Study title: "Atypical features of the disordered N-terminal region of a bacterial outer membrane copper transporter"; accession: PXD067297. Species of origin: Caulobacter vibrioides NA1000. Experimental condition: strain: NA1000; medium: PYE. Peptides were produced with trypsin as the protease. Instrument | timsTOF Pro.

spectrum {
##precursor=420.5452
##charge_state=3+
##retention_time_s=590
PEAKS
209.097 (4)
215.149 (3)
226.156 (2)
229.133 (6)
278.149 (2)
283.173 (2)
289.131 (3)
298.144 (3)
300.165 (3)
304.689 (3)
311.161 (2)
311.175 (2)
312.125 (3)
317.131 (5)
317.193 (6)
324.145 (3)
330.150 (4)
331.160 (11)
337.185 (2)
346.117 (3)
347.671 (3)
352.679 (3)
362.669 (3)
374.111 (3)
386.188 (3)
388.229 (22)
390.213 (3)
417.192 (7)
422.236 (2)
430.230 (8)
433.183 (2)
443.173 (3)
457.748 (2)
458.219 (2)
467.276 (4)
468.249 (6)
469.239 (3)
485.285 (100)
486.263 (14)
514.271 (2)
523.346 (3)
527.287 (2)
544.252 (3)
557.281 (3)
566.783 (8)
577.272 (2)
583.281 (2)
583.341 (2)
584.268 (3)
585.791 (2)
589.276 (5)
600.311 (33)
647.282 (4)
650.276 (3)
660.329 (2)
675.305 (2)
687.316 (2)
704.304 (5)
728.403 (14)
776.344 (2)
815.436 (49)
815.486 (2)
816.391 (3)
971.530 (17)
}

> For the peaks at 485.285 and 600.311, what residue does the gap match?
Taking the difference yields 115.026, in agreement with aspartate (D), residue mass 115.027.

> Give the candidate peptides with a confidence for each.
AGC[Carbamidomethyl]GVSKDPAAAR
Conf.: very high, 99%

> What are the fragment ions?
y2-NH3 (229.133), y3-NH3 (300.165), y3 (317.193), int(SKD) (331.160), b4 (346.117), y4 (388.229), int(VSKD) (430.230), y5-NH3 (468.249), y5 (485.285), y10²⁺ (486.263), y11-H2O²⁺ (557.281), y6-NH3 (583.281), y12-H2O²⁺ (585.791), y6 (600.311), y7 (728.403), y8 (815.436), y10 (971.530)

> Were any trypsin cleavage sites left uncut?
Yes: after K7 (1 in all).

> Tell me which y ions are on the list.
y3, y4, y5, y6, y7, y8 and y10.

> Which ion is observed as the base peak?
Identity of m/z 485.285: y5 - the last 5 residues (PAAAR), charge 1+.